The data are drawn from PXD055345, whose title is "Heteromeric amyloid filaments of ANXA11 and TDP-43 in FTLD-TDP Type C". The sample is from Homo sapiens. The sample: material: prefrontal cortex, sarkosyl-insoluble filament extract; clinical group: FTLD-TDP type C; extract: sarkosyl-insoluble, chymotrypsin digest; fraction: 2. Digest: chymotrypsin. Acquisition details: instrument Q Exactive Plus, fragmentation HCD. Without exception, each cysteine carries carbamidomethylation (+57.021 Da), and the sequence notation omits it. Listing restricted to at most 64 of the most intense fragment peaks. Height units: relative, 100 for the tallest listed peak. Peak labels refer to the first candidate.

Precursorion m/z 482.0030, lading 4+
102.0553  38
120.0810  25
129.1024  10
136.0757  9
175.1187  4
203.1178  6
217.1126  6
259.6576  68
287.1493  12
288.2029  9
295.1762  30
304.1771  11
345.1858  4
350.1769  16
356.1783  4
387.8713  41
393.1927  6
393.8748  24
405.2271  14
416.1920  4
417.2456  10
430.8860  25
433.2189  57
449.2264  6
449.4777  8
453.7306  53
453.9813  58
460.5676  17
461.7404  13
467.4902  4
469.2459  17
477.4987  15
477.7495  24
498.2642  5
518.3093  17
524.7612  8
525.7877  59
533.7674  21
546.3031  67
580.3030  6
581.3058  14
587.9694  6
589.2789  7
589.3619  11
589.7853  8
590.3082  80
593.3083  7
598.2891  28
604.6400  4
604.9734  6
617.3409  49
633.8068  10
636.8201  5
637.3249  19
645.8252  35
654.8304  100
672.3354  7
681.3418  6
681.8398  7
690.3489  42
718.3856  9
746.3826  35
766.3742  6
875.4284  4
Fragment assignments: 288.2029 y2, 417.2456 y3, 580.3030 y4, 637.3249 y5, 766.3742 y6, 461.7404 y7++, 525.7877 y8++, 590.3082 y9++, 393.8748 y9+++, 654.8304 y10++, 690.3489 y11++, 460.5676 y11+++, 498.2642 y12+++, 593.3083 y14+++, 304.1771 b2, 433.2189 b3, 217.1126 b3++, 546.3031 b4, 617.3409 b5, 746.3826 b6, 875.4284 b7, 581.3058 y9-H2O++, 645.8252 y10-H2O++, 681.3418 y11-H2O++, 681.8398 y11-NH3++, 287.1493 b2-NH3, 416.1920 b3-NH3, 405.2271 a3, 518.3093 a4, 718.3856 a6, 477.4987 precursor-H2O++++, 477.7495 precursor-NH3++++, 102.0553 immonium E, 120.0810 immonium F, 136.0757 immonium Y
Possible identities: {"FRELAEEKREGYERL": "99%"}
Modifications: none
Molecular formula: C84H133N25O27
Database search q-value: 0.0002
Source protein: Ferritin light chain (FTL, P02792)
Residues: 52-66
Protein's organism: Homo sapiens
Observed mass: 1923.983 Da
Order not fixed by the main ion series: R14-L15